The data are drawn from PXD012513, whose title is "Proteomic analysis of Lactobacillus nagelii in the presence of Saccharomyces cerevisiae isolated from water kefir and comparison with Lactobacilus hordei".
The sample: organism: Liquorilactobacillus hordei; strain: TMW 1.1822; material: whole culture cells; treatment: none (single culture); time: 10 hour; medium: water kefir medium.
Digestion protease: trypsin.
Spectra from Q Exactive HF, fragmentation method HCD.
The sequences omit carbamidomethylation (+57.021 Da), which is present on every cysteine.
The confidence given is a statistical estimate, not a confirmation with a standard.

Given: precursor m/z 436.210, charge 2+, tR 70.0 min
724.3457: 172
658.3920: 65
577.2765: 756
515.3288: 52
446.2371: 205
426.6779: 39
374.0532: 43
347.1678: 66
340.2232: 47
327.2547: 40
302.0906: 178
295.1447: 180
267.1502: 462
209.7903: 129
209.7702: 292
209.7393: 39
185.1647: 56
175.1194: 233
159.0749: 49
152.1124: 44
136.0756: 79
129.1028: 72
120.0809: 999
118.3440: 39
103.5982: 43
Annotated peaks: y1 (175.1194); y3 (347.1678); y4 (446.2371); y5 (577.2765); y6 (724.3457); b2 (295.1447); a2 (267.1502); F immonium (120.0809)
Possible sequences: {"FFMVGDR": 0.99}
Chemical formula: C40H58N10O10S
Matched intensity: 70%
Cleavages seen: 5 of 6
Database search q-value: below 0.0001
Protein match: Fructosamine deglycase (BSQ49_12390, A0A3Q8CL79)
Location: 142-148
Organism: Liquorilactobacillus hordei
Measured neutral mass: 870.405 Da
Stretches of unproven order: G5-D6